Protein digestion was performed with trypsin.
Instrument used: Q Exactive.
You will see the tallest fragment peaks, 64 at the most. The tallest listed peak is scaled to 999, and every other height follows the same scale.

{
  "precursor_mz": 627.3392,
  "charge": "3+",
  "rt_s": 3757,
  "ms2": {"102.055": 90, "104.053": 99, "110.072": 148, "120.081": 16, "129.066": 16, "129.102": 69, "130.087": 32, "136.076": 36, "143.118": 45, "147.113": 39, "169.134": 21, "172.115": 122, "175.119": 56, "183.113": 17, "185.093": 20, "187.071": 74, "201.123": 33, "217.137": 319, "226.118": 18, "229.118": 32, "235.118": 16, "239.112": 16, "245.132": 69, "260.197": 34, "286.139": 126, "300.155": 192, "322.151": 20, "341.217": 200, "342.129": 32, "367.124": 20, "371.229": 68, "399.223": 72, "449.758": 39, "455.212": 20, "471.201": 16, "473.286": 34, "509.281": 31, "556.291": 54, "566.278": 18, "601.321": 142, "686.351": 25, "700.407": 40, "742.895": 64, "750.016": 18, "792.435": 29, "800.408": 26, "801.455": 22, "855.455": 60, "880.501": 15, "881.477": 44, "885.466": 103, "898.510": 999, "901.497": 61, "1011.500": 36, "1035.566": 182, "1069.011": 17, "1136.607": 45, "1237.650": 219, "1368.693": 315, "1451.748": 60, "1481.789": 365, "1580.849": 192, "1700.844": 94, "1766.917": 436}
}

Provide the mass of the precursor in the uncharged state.
The value is 1878.996 Da, the product of (m/z − 1.00728) and 3.

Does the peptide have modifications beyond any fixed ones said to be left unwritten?
The answer is no.

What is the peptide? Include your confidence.
IGEVLMTTHPTVQALNR (99%)

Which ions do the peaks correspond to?
m/z 102.055: immonium E
m/z 104.053: immonium M
m/z 110.072: immonium H
m/z 143.118: a2
m/z 175.119: y1
m/z 183.113: internal TV-H2O
m/z 187.071: internal GE
m/z 201.123: internal TV
m/z 217.137: internal LM-CO
m/z 229.118: internal EV
m/z 235.118: internal HP
m/z 239.112: internal TH
m/z 245.132: internal LM
m/z 286.139: internal GEV
m/z 300.155: b3
m/z 371.229: a4
m/z 399.223: b4
m/z 449.758: y8++
m/z 471.201: internal MTTH
m/z 473.286: y4
m/z 509.281: y9-H2O++
m/z 700.407: y6
m/z 801.455: y7
m/z 855.455: y15++
m/z 880.501: y8-H2O
m/z 881.477: y8-NH3
m/z 898.510: y8
m/z 1035.566: y9
m/z 1136.607: y10
m/z 1237.650: y11
m/z 1368.693: y12
m/z 1481.789: y13
m/z 1580.849: y14
m/z 1766.917: y16